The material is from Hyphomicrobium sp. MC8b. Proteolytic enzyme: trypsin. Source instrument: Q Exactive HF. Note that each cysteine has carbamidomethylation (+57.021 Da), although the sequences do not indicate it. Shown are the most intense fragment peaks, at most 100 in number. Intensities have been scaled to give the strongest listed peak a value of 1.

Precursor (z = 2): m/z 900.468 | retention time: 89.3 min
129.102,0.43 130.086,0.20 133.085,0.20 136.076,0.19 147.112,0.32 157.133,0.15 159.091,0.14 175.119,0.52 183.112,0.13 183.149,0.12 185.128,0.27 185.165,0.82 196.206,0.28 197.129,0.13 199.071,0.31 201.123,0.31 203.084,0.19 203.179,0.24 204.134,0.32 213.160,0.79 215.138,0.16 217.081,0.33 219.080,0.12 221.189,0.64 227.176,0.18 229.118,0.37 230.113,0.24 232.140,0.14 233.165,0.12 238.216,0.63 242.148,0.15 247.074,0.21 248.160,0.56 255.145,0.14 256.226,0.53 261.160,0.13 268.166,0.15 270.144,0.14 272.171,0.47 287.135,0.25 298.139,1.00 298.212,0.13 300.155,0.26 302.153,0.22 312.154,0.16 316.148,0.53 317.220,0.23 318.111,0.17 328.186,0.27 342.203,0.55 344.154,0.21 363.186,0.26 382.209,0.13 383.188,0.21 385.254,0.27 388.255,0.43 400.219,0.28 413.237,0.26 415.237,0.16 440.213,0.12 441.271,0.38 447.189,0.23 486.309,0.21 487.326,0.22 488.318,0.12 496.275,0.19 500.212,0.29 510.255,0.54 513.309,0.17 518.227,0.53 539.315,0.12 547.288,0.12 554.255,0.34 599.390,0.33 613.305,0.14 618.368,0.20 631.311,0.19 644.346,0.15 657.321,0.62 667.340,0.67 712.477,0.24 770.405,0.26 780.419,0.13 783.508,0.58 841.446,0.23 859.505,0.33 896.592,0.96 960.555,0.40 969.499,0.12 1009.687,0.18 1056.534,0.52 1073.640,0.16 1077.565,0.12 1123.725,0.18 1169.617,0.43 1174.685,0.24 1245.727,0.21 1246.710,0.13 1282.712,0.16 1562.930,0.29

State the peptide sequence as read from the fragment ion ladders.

Taking the precursor at m/z 900.468 with its charge of 2+, we get a neutral mass of 1798.921 Da.

From a start of water plus a proton (19.018), the y ions read from the C-terminal end:
y1 147.112: +128.094 = K
y2 248.160: +101.048 = T
y3 363.186: +115.026 = D
y4 510.255: +147.069 = F
y5 657.321: +147.066 = F
y6 770.405: +113.084 = L/I
y7 841.446: +71.041 = A
y8 969.499: +128.053 = Q
y9 1056.534: +87.035 = S
y10 1169.617: +113.083 = L/I
y11 1282.712: +113.095 = L/I
MH+ minus the last y ion: 517.22 = a gap (residues unknown)

b ladder, starting at 1.007 for a proton, read from the N-terminus:
b2 217.081: +216.074 = a mass that would fit D + T, or E + S
b3 316.148: +99.067 = V
b4 447.189: +131.041 = M
b5 518.227: +71.038 = A
b6 631.311: +113.084 = L/I

That gives (216.074 Da)VMALLSQALFFDTK; these steps do not settle the rest. Leu and Ile weigh the same, so both are written L.

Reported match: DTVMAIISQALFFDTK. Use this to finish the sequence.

Gap 216.074 -> DT (216.075)
Peptide mass: 1798.918 Da (calculated).

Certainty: 0.99
Fragment ions:
y1	147.112
y2	248.160
y3	363.186
y4	510.255
y5	657.321
y6	770.405
y7	841.446
y8	969.499
y9	1056.534
y10	1169.617
y11	1282.712
b2	217.081
b3	316.148
b4	447.189
b5	518.227
b6	631.311
y1-H2O	129.102
y1-NH3	130.086
b2-H2O	199.071
b3-H2O	298.139
b5-H2O	500.212
b6-H2O	613.305
internal SQA	287.135
internal AII	298.212
internal VMA	302.153
internal ISQA	400.219
internal VMAI	415.237